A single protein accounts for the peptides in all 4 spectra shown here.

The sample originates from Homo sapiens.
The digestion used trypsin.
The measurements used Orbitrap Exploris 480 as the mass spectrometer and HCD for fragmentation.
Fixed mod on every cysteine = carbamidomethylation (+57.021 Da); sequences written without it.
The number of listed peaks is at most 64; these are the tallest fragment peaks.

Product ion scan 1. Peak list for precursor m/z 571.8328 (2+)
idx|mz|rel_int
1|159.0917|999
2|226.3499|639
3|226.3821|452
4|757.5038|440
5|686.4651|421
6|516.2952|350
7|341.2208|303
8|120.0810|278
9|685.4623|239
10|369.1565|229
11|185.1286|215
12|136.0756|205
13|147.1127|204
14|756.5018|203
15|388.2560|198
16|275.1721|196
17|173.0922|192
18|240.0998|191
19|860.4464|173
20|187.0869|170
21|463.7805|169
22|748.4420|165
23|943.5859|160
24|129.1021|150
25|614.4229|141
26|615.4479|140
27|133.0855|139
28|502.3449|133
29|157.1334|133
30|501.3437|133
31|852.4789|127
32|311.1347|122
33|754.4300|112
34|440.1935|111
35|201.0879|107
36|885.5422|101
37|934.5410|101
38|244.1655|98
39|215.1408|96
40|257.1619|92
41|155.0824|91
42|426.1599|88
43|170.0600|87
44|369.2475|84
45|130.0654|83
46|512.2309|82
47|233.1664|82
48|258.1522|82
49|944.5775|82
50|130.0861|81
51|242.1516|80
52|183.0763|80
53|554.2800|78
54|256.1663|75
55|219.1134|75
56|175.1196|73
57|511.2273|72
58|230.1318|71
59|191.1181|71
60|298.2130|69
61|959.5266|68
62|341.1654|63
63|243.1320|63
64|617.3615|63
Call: EAWAAIIIQK (very high)
Assignments: 159.0917 imm W, 685.4623 y6, 369.1565 b3-H2O, 147.1127 y1, 756.5018 y7, 388.2560 y3, 275.1721 y2, 173.0922 a2, 129.1021 y1-H2O, 614.4229 y5, 501.3437 y4, 440.1935 b4-H2O, 201.0879 b2, 257.1619 y2-H2O, 369.2475 internal AAII, 130.0861 y1-NH3, 183.0763 b2-H2O, 256.1663 internal AAI, 511.2273 b5-H2O, 298.2130 internal AII

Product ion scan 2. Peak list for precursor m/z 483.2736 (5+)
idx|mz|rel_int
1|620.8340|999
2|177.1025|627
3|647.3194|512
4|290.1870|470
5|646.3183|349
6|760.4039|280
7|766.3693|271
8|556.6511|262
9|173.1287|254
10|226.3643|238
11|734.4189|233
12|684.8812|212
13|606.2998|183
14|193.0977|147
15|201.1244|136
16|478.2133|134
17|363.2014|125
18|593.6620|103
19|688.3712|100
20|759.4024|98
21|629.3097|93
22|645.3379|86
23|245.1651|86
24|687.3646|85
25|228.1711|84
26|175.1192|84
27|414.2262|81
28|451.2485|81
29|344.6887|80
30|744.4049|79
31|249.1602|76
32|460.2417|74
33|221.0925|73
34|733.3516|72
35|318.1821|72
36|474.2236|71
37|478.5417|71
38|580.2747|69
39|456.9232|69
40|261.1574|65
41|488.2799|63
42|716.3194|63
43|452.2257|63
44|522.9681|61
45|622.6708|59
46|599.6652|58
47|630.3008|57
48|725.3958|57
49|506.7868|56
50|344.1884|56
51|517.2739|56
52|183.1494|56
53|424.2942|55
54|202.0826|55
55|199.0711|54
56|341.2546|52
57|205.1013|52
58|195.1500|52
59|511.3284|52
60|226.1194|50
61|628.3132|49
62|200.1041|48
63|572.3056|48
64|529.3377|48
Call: KIVTSSETVVKPMTRPQAVNAR (very high)
Assignments: 620.8340 y11++, 556.6511 y15+++, 734.4189 y13++, 684.8812 y12++, 175.1192 y1, 414.2262 y11+++, 456.9232 y12+++, 522.9681 y14+++, 599.6652 y16+++, 506.7868 y9++, 424.2942 b4-H2O, 341.2546 b3, 511.3284 b5-H2O, 572.3056 y10++, 529.3377 b5

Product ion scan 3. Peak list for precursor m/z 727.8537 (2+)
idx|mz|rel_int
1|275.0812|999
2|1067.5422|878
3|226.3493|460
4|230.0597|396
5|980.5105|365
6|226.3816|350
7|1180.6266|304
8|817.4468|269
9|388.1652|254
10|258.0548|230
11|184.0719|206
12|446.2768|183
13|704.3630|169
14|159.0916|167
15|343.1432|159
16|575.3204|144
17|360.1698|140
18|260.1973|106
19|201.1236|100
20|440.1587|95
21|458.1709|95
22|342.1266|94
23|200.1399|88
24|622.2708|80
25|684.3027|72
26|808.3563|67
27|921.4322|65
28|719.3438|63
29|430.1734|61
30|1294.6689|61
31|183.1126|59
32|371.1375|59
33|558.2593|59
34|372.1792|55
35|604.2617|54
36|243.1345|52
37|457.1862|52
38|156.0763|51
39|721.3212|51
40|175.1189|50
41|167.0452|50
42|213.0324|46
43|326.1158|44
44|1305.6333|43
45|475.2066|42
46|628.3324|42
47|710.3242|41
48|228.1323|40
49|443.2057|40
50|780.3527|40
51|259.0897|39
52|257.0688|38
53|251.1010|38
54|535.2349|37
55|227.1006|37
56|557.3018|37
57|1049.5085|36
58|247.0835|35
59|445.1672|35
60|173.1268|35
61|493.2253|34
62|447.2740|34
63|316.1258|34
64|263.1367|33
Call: CNISYLEEWLK (very high)
Assignments: 275.0812 b2, 1067.5422 y8, 980.5105 y7, 1180.6266 y9, 817.4468 y6, 388.1652 b3, 258.0548 b2-NH3, 446.2768 y3, 704.3630 y5, 159.0916 imm W, 575.3204 y4, 360.1698 a3, 260.1973 y2, 201.1236 internal IS, 458.1709 b4-NH3, 200.1399 internal NI-CO, 719.3438 precursor-NH3++, 1294.6689 y10, 183.1126 internal IS-H2O, 371.1375 b3-NH3, 558.2593 internal LEEW, 372.1792 internal LEE, 243.1345 internal LE, 457.1862 b4-H2O, 228.1323 internal NI, 257.0688 b2-H2O, 251.1010 internal SY, 247.0835 a2, 173.1268 internal IS-CO

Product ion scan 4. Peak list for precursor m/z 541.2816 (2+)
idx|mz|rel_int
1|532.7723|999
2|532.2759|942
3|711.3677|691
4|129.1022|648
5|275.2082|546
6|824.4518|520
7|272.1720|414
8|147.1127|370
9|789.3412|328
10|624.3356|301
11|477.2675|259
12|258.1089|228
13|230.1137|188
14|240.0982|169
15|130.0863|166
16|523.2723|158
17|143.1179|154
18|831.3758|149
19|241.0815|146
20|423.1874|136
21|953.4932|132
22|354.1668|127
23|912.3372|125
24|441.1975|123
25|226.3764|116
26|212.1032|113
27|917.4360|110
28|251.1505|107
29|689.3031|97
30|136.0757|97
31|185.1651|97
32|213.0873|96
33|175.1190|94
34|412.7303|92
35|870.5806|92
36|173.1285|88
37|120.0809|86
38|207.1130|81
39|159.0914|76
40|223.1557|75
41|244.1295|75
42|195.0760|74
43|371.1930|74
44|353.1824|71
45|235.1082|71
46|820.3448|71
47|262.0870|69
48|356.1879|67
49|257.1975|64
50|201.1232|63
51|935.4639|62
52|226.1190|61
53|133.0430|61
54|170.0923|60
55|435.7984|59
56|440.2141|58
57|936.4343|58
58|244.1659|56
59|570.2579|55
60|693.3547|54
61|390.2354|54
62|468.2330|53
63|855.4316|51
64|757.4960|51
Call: QELSFSDKK (very high)
Assignments: 532.7723 precursor-NH3++, 532.2759 precursor-H2O++, 711.3677 y6, 129.1022 y1-H2O, 275.2082 y2, 824.4518 y7, 147.1127 y1, 789.3412 b7-H2O, 624.3356 y5, 477.2675 y4, 258.1089 b2, 230.1137 a2, 240.0982 b2-H2O, 130.0863 y1-NH3, 241.0815 b2-NH3, 953.4932 y8, 354.1668 b3-NH3, 441.1975 b4-NH3, 917.4360 b8-H2O, 412.7303 y7++, 173.1285 internal LS-CO, 120.0809 imm F, 207.1130 internal SF-CO, 244.1295 internal DK, 371.1930 b3, 353.1824 b3-H2O, 235.1082 internal SF, 356.1879 y6++, 257.1975 y2-H2O, 201.1232 internal LS, 440.2141 b4-H2O, 693.3547 y6-H2O, 390.2354 y3

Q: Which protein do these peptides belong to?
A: Unconventional myosin-Vc (MYO5C, Q9NQX4).